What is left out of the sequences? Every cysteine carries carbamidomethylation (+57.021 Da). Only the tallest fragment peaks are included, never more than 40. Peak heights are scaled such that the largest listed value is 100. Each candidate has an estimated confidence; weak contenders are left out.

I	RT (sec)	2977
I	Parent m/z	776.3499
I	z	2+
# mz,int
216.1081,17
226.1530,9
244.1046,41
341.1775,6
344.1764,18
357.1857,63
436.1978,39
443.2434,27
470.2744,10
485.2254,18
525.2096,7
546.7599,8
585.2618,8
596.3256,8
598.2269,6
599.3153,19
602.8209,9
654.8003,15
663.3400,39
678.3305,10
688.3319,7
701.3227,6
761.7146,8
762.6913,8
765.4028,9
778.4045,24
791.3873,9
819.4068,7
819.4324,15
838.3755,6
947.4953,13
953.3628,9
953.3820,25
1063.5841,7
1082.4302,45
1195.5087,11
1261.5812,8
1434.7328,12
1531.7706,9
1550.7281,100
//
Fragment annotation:
y4	436.20
y6	678.33
y7	838.38
y8	953.38
y9	1082.43
y10	1195.51
y11^2+	654.80
b2	244.10
b3	357.19
b4	470.27
b5	599.32
a2	216.11
Sequences that fit:
1) GWIIEDCEISN[+0.9840]SK, strong, 85%
PTMs: deamidation on N11
Error: -4.5 ppm
Intensity explained: 42%
Precursor neutral mass: 1550.685 Da

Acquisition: Digestion protease: trypsin.